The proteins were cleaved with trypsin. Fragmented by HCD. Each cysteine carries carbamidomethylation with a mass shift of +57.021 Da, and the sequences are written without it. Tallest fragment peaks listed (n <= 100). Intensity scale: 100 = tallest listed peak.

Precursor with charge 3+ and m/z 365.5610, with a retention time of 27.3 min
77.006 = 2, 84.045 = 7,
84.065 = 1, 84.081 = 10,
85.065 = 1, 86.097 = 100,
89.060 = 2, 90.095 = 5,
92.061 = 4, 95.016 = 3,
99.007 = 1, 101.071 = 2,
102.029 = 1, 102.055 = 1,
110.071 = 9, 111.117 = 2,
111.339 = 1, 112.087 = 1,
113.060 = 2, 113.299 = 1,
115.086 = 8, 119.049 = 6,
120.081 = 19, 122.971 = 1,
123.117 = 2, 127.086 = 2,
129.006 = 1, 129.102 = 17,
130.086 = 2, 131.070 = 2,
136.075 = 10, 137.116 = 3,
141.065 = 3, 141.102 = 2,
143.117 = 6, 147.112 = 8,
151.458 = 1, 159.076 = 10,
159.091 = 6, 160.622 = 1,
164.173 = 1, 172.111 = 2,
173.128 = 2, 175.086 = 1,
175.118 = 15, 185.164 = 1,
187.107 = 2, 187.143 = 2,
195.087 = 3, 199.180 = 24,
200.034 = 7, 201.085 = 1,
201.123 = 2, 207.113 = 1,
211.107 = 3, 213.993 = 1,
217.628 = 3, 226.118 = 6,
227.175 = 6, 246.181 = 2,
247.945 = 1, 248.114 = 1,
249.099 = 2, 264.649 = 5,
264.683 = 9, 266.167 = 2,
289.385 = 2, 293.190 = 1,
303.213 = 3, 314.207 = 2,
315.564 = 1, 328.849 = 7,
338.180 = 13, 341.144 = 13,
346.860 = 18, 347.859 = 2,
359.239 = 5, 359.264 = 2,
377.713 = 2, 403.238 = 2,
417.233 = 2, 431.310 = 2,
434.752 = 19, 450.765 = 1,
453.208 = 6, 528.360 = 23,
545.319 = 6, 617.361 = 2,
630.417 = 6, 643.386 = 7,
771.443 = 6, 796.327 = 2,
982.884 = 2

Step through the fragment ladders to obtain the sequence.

With m/z 365.5610 and charge 3+, the precursor has a neutral mass of 1093.661 Da.

y ions, from the C-terminus, starting at water plus a proton (19.018):
y1 175.118: +156.100 = R
y2 303.213: +128.095 = K
y3 431.310: +128.097 = K
y4 528.360: +97.050 = P
y5 643.386: +115.026 = D
y6 771.443: +128.057 = Q
From: last y ion; to: whole peptide (MH+); difference: 323.23 = a gap, left open

The steps fix (323.23 Da)QDPKKR, where a mass stands for residues that they leave open.

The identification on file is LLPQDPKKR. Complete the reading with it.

323.23: LLP, 323.221 by calculation
Total: 1093.661 Da calculated, 1093.661 Da from the precursor.

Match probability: 99%
Fragment annotation:
175.118	y1
303.213	y2
431.310	y3
528.360	y4
264.683	y4^2+
643.386	y5
771.443	y6
434.752	y7^2+
227.175	b2
377.713	y6-NH3^2+
199.180	a2
226.118	internal PQ
341.144	internal PQD
84.045	Q-NH3 immonium
84.081	K-NH3 immonium
86.097	L/I immonium
101.071	Q immonium
112.087	R-NH3 immonium